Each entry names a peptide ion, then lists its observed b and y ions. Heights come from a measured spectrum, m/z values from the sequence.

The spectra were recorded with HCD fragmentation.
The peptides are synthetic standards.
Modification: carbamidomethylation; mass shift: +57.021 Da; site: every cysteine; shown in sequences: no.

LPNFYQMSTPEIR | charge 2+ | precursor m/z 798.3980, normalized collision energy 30
175.119[22] y1 | 211.144[24] b2 | 288.203[52] y2 | 325.187[28] b3
472.255[27] b4 | 514.298[54] y4 | 615.346[23] y5 | 635.319[4] b5
636.308[3] y10 2+ | 702.378[75] y6 | 741.856[45] y12 2+ | 763.377[9] b6
833.419[95] y7 | 961.477[100] y8 | 1124.541[100] y9 | 1271.609[46] y10
1385.652[34] y11

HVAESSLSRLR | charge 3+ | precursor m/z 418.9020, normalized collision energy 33
175.119[84] y1 | 237.135[22] b2 | 288.203[25] y2 | 409.746[23] y7 2+
474.267[12] y8 2+ | 509.786[100] y9 2+ | 559.320[76] y10 2+ | 818.484[5] y7

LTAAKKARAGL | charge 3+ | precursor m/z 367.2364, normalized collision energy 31
132.102[2] y1 | 189.123[1] y2 | 215.139[4] b2 | 308.200[3] y6 2+
372.248[21] y7 2+ | 407.767[26] y8 2+ | 416.262[5] y4 | 443.285[25] y9 2+
484.804[3] b10 2+ | 487.299[57] y5 | 493.809[43] y10 2+ | 615.394[100] y6
743.489[31] y7 | 814.526[25] y8 | 885.563[2] y9

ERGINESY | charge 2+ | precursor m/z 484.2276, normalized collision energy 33
182.081[100] y1 | 269.113[32] y2 | 286.151[5] b2 | 343.172[5] b3
350.175[3] b6 2+ | 393.691[2] b7 2+ | 398.156[2] y3 | 456.257[14] b4
570.299[40] b5 | 699.342[71] b6 | 786.374[36] b7

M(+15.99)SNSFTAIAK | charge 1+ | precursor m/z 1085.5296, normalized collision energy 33
147.113[15] y1 | 218.150[47] y2 | 235.075[60] b2 | 331.234[51] y3
349.118[45] b3 | 402.271[98] y4 | 436.150[57] b4 | 503.319[100] y5
583.218[17] b5 | 650.387[32] y6 | 684.266[25] b6 | 737.419[25] y7
755.303[47] b7 | 868.387[15] b8 | 938.494[27] y9 | 939.424[5] b9

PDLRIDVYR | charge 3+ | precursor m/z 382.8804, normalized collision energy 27
175.119[7] y1 | 213.087[3] b2 | 241.640[2] b4 2+ | 338.182[3] y2
355.695[4] b6 2+ | 411.235[4] y6 2+ | 437.251[10] y3 | 467.777[66] y7 2+
525.291[100] y8 2+ | 552.278[5] y4 | 665.362[4] y5

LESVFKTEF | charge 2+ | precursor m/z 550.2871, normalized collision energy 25
166.086[17] y1 | 243.134[76] b2 | 330.166[12] b3 | 396.177[2] y3
429.234[3] b4 | 467.748[3] b8 2+ | 493.745[2] y8 2+ | 524.271[11] y4
576.303[1] b5 | 671.340[38] y5 | 770.408[12] y6 | 805.445[3] b7
857.440[100] y7 | 934.488[11] b8 | 986.483[13] y8

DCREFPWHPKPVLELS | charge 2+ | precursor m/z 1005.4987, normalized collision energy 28
110.071[2] immonium H | 432.166[4] b3 | 561.209[7] b4 | 657.382[26] y6
677.311[16] b10 2+ | 708.277[15] b5 | 775.372[19] b12 2+ | 831.914[29] b13 2+
882.529[37] y8 | 896.435[53] b14 2+ | 947.985[100] y15 2+ | 952.977[71] b15 2+
991.409[12] b7 | 1019.588[7] y9 | 1128.468[58] b8 | 1302.720[9] y11
1353.616[18] b10

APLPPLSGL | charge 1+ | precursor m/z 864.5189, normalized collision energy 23
379.234[5] b4 | 486.292[2] y5 | 583.345[100] y6 | 589.371[9] b6
676.403[16] b7 | 696.429[9] y7 | 733.424[4] b8 | 793.482[2] y8

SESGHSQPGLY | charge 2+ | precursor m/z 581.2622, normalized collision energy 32
182.081[99] y1 | 217.082[16] b2 | 293.117[1] b6 2+ | 295.165[23] y2
304.114[2] b3 | 352.187[2] y3 | 357.146[7] b7 2+ | 405.672[3] b8 2+
434.183[29] b9 2+ | 449.239[40] y4 | 490.725[5] b10 2+ | 498.194[30] b5
585.226[25] b6 | 713.285[87] b7 | 810.338[3] b8 | 867.359[100] b9
945.442[9] y9 | 980.443[30] b10

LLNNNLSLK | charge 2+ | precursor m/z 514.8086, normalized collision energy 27
147.113[4] y1 | 227.175[25] b2 | 260.197[3] y2 | 341.218[2] b3
347.229[7] y3 | 401.725[3] y7 2+ | 458.267[10] y8 2+ | 460.313[3] y4
569.304[1] b5 | 574.356[4] y5 | 688.399[11] y6 | 802.442[100] y7
915.526[16] y8

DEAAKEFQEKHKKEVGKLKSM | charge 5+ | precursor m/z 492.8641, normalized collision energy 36
150.058[59] y1 | 237.090[39] y2 | 239.638[3] y4 2+ | 245.077[100] b2
303.686[3] y5 2+ | 316.114[10] b3 | 332.197[9] y6 2+ | 365.185[18] y3
381.731[18] y7 2+ | 383.234[3] y10 3+ | 428.920[15] y11 3+ | 446.252[5] y8 2+
471.618[11] y12 3+ | 478.269[13] y4 | 510.300[11] y9 2+ | 514.633[6] y13 3+
557.319[9] y14 3+ | 574.347[9] y10 2+ | 606.342[17] y15 3+ | 642.876[14] y11 2+
649.356[22] y16 3+ | 663.386[14] y6 | 692.054[15] y17 3+ | 706.924[5] y12 2+
715.733[6] y18 3+ | 762.454[6] y7 | 771.445[4] y13 2+ | 782.426[2] y20 3+
835.475[3] y14 2+ | 891.497[5] y8 | 909.009[4] y15 2+ | 973.530[3] y16 2+
1019.592[2] y9

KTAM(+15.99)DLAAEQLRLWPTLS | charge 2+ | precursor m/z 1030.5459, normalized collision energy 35
219.134[22] y2 | 230.150[24] b2 | 301.187[24] b3 | 417.234[100] y4
448.222[12] b4 | 563.249[41] b5 | 603.314[29] y5 | 672.851[24] b12 2+
676.333[19] b6 | 729.393[14] b13 2+ | 747.371[12] b7 | 818.408[10] b8
822.432[29] b14 2+ | 872.499[37] y7 | 880.456[10] y15 2+ | 921.483[10] b16 2+
978.025[10] b17 2+ | 985.583[20] y8 | 1113.641[39] y9 | 1242.684[54] y10
1313.721[76] y11 | 1384.758[90] y12 | 1497.842[22] y13